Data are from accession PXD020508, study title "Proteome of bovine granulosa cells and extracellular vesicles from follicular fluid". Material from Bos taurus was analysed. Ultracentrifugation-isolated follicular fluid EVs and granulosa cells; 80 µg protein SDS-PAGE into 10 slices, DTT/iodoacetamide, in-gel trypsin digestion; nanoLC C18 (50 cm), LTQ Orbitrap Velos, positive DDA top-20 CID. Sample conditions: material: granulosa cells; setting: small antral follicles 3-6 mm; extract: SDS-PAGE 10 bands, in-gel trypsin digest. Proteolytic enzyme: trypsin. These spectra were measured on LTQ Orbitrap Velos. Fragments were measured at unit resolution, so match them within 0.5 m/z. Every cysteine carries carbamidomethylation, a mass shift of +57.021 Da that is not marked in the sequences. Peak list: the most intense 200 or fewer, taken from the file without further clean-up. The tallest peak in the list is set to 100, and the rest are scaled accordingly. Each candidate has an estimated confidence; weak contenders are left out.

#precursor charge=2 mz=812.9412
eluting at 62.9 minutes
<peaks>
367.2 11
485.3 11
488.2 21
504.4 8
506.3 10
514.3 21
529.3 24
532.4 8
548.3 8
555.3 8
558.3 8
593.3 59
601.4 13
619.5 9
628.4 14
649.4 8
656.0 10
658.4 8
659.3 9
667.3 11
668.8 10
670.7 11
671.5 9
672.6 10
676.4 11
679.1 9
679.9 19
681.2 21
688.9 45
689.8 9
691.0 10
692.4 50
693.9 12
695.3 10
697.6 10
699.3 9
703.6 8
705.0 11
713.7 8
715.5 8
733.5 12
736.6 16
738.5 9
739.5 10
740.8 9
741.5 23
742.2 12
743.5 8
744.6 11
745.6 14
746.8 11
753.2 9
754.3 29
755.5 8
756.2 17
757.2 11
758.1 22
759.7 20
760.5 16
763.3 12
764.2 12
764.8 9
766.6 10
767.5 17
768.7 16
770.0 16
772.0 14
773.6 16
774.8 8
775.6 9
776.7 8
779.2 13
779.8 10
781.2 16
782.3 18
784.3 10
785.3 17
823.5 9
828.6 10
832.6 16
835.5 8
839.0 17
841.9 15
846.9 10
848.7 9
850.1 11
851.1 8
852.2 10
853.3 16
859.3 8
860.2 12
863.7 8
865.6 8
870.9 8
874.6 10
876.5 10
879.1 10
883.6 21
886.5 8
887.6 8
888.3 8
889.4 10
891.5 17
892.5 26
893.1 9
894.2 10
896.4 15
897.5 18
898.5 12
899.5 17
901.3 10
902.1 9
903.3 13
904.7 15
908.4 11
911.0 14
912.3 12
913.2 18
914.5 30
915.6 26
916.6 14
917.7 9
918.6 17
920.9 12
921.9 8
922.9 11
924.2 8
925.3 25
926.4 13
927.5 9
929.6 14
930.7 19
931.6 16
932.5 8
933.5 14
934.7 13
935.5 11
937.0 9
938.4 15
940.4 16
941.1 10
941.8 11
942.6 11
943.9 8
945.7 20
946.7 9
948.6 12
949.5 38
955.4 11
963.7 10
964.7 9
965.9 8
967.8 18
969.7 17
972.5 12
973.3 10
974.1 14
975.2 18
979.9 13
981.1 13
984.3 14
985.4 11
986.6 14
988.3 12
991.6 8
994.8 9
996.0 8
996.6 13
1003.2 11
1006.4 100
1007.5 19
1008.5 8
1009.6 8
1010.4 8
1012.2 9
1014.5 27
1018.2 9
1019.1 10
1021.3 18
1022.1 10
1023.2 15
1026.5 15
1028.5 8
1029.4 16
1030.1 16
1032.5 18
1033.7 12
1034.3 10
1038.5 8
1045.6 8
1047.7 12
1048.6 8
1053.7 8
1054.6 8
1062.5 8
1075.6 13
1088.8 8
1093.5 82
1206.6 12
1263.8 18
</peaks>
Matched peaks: 506.3 (y4), 593.3 (y5 +S), 692.4 (y6 +V), 892.5 (y8 +SL), 949.5 (y9 +G), 1006.4 (y10 +G), 1093.5 (y11 +S), 1206.6 (y12 +L), 688.9 (y14 2+ +LG), 532.4 (b5), 676.4 (b7 +SG), 933.5 (b10 +GSL), 1032.5 (b11 +V), 488.2 (y4-H2O), 514.3 (b5-H2O), 715.5 (b8-H2O), 1014.5 (b11-H2O), 1007.5 (y10 isotope), 1033.7 (b11 isotope)
Sequences that fit:
- FTLGLSGGSLVSM[Oxidation]LAR [99%]
Chemical formula: C71H121N19O22S
Calculated mass: 1623.8654 Da
Precursor error: +1.5 ppm
Backbone bonds with an ion: 9 of 15
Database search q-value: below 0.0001